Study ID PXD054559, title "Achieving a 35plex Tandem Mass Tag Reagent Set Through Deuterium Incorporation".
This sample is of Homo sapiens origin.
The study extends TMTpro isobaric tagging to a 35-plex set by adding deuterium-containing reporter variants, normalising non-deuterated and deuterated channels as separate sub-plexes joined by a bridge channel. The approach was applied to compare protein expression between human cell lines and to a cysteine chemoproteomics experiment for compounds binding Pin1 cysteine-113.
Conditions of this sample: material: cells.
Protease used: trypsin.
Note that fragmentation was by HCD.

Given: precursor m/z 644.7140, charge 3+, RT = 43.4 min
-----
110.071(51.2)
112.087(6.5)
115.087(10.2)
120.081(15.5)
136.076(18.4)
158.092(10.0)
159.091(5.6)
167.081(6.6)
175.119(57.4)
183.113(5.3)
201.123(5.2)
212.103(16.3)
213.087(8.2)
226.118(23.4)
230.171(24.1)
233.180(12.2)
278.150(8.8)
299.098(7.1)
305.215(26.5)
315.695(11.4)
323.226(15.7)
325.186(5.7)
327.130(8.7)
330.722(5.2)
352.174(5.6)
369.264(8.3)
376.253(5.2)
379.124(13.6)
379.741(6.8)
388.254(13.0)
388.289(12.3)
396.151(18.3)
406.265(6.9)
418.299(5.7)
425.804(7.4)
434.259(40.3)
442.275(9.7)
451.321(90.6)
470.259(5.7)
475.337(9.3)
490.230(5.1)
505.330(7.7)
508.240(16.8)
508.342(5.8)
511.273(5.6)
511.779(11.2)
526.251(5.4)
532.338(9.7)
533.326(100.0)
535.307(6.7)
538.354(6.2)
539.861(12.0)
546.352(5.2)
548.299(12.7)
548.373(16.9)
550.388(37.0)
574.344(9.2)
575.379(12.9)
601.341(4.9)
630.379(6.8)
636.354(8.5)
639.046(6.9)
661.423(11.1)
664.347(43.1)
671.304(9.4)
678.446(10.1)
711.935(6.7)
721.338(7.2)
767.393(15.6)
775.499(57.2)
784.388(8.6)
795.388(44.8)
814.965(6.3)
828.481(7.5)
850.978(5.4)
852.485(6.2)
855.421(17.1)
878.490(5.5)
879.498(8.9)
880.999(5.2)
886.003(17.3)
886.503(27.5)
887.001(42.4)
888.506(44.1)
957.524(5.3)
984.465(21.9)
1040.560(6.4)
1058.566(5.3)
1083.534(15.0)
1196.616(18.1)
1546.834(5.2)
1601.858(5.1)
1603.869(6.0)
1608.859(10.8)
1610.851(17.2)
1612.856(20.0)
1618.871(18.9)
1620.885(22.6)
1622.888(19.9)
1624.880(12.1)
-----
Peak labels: 451.321 is y1 | 550.388 is y2 | 678.446 is y3 | 775.499 is y4 | 388.254 is y4²⁺ | 434.259 is b1 | 533.326 is b2 | 630.379 is b3 | 828.481 is b5 | 957.524 is b6 | 1058.566 is b7 | 661.423 is y3-NH3 | 379.741 is y4-NH3²⁺ | 1040.560 is b7-H2O | 406.265 is a1 | 505.330 is a2 | 639.046 is p-NH3³⁺ | 325.186 is internal-VPQ | 526.251 is internal-PPTET | 305.215 is intact tag
Candidate: (+304.21)-EVPPTETVPQVK(+304.21)
Confidence: almost certain
Runners-up: none found
Theoretical neutral mass: 1931.1225 Da | Error: -1.2 ppm | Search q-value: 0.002 | Organism: Homo sapiens | Observed mass: 1931.120 Da | Order not fixed by the main ion series: P4-T5